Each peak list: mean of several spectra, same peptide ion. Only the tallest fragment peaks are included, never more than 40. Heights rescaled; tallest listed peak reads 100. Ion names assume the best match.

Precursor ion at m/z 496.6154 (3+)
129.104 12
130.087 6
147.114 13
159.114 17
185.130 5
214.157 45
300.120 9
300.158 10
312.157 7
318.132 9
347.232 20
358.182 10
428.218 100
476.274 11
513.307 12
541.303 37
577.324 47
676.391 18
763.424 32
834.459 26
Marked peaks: b_4 (428.218), y_5 (577.324), a_2 (214.157), b_5 (541.303), y_7 (763.424), y_8 (834.459), y_3 (347.232), y_6 (676.391), y_1 (147.114), a_5 (513.307), y_1-H2O (129.104), y_4 (476.274), internal LDA (300.158), internal TES (318.132), internal TES-H2O (300.120), y_1-NH3 (130.087), internal AI (185.130)
Top candidate: [Carbamidomethyl]-ALDAIIASVTESLK
Assignment confidence: 95%
Other possibilities: ALD[Carbamidomethyl]AIIASVTESLK 5%
PTMs: carbamidomethylation on the N-terminus
Chemical formula: C65H114N16O23
Theoretical neutral mass: 1486.8243 Da
Bond coverage: 9 of 13
Protein's organism: Escherichia coli
Order not fixed by the main ion series: A1-A4, S12-L13

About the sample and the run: The sample was taken from Escherichia coli. Fragmentation was done with HCD.